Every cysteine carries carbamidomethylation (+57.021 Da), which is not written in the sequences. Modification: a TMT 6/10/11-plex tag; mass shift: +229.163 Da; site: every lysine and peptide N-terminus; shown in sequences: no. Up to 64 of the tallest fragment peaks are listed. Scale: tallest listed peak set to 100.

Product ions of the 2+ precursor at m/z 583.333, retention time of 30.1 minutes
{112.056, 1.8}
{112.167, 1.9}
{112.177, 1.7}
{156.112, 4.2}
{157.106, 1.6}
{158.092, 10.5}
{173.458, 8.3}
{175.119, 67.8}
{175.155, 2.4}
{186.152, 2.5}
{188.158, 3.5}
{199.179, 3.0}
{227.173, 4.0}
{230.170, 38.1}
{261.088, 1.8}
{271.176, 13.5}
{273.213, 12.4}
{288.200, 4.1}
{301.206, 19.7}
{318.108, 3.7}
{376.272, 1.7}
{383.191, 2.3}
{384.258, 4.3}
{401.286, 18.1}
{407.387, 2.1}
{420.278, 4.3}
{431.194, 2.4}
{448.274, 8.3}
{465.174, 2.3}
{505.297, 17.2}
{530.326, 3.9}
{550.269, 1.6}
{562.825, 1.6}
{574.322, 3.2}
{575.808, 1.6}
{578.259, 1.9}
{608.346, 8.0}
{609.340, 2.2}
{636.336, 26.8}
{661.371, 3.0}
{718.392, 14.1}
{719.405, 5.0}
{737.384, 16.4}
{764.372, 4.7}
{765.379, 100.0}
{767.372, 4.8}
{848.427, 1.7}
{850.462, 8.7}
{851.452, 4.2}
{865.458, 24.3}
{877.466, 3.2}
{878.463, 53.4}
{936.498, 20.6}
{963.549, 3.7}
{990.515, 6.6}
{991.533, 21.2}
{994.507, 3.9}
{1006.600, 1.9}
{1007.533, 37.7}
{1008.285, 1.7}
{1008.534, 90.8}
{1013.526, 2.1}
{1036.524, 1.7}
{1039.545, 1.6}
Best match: AFGMELLR (prob. 99%)
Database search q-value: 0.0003
Precursor neutral mass: 1164.651 Da
Order not shown by the fragments: none
Identified fragments:
mz,ion
175.119,y1
288.200,y2
401.286,y3
530.326,y4
661.371,y5
718.392,y6
865.458,y7
301.206,b1
448.274,b2
505.297,b3
636.336,b4
765.379,b5
878.463,b6
157.106,y1-H2O
158.092,y1-NH3
271.176,y2-NH3
384.258,y3-NH3
848.427,y7-NH3
273.213,a1
420.278,a2
608.346,a4
737.384,a5
850.462,a6
574.322,precursor-H2O 2+
199.179,LL-CO internal
227.173,LL internal
261.088,ME internal
431.194,GMEL internal
230.170,whole tag

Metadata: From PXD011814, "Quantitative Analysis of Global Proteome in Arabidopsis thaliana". Biological source: Arabidopsis thaliana. The proteins had been digested by trypsin. Instrument and fragmentation method: Q Exactive, HCD.